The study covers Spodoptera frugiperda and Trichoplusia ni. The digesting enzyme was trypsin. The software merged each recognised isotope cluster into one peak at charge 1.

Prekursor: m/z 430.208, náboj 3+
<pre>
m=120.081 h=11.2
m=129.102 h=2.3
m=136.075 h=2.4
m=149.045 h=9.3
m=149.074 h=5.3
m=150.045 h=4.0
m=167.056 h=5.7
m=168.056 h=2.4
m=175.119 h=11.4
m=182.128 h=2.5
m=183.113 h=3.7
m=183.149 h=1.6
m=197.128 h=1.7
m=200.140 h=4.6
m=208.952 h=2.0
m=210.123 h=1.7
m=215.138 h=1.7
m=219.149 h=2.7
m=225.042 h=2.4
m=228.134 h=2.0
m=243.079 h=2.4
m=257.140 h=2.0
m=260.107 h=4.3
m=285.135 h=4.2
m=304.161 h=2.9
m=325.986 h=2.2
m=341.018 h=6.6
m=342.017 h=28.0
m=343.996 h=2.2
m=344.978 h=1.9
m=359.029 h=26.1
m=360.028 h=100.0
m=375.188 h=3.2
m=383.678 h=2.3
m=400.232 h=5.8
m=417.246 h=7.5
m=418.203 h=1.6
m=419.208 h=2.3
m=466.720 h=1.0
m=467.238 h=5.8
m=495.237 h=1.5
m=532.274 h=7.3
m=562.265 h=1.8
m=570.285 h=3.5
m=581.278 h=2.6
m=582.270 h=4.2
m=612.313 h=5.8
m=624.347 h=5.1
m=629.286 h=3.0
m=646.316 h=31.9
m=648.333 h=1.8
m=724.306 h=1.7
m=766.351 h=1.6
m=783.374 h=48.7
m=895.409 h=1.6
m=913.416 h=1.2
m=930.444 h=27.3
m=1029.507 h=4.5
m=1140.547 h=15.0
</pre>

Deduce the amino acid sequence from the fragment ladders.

At charge 3+, a precursor m/z of 430.208 gives a neutral mass of 1287.602 Da.

y series, C-terminal end first, starting from the mass of water plus a proton (19.018):
y1 175.119: +156.101 = R
y2 304.161: +129.042 = E
y3 417.246: +113.085 = L/I
y4 532.274: +115.028 = D
y5 646.316: +114.042 = N
y6 783.374: +137.058 = H
y7 930.444: +147.070 = F
y8 1029.507: +99.063 = V
From the end of the y ladder to the whole peptide (MH+): 259.10 = a gap, perhaps C(+57.02) + V, or M + Q

Together the steps give {259.10}VFHNDLER, with each open stretch written as its mass. Any L could be I.

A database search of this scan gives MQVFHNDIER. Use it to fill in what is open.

259.10: MQ, 259.099 by calculation
Its calculated mass is 1287.603 Da, and the precursor gives 1287.602.

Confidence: 99%
Matched peaks: 120.081 = immonium F; 175.119 = y1; 200.140 = internal QV-CO; 228.134 = internal QV; 243.079 = b2-NH3; 257.140 = internal FH-CO; 260.107 = b2; 285.135 = internal FH; 304.161 = y2; 383.678 = y6-NH3(2+); 417.246 = y3; 532.274 = y4; 570.285 = y9-H2O(2+); 629.286 = y5-NH3; 646.316 = y5; 766.351 = y6-NH3; 783.374 = y6; 913.416 = y7-NH3; 930.444 = y7; 1029.507 = y8; 1140.547 = y9-NH3